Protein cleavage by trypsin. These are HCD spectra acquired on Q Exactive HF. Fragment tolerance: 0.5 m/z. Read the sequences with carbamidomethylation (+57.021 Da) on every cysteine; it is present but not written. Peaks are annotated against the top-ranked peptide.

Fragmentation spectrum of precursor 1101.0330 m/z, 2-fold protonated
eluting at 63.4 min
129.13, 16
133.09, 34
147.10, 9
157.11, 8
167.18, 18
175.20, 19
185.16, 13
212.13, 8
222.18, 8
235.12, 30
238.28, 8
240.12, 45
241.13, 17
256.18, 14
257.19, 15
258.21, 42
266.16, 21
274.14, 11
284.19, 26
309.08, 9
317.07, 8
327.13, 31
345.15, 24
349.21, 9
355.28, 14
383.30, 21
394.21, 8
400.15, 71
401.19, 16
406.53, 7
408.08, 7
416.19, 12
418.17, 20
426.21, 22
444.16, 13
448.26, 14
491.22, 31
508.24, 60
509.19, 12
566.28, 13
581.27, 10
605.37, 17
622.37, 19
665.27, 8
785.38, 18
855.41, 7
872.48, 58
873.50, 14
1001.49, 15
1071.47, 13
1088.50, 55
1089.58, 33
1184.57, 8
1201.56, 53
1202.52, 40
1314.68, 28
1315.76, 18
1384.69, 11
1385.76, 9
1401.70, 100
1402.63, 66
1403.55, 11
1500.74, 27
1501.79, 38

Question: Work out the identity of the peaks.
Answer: 175.20 = y(1) +R; 274.14 = y(2) +V; 508.24 = y(4) +PH; 622.37 = y(5) +N; 785.38 = y(6) +Y; 872.48 = y(7) +S; 1001.49 = y(8) +E; 1088.50 = y(9) +S; 1201.56 = y(10) +L; 1314.68 = y(11) +L; 1401.70 = y(12) +S; 1500.74 = y(13) +V; 258.21 = b(2) +EQ; 418.17 = b(3) +C; 157.11 = y(1)-H2O; 256.18 = y(2)-H2O; 257.19 = y(2)-NH3; 394.21 = y(3)-NH3; 491.22 = y(4)-NH3; 605.37 = y(5)-NH3; 855.41 = y(7)-NH3; 1071.47 = y(9)-NH3; 1184.57 = y(10)-NH3; 1384.69 = y(12)-NH3; 240.12 = b(2)-H2O; 400.15 = b(3)-H2O; 509.19 = y(4)+i; 873.50 = y(7)+i; 1089.58 = y(9)+i; 1202.52 = y(10)+i; 1315.76 = y(11)+i; 1385.76 = y(12)-NH3+i; 1402.63 = y(12)+i

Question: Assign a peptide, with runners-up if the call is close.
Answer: EQCPSVVSLLSESYNPHVR - confident

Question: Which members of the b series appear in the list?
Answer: b2 and b3.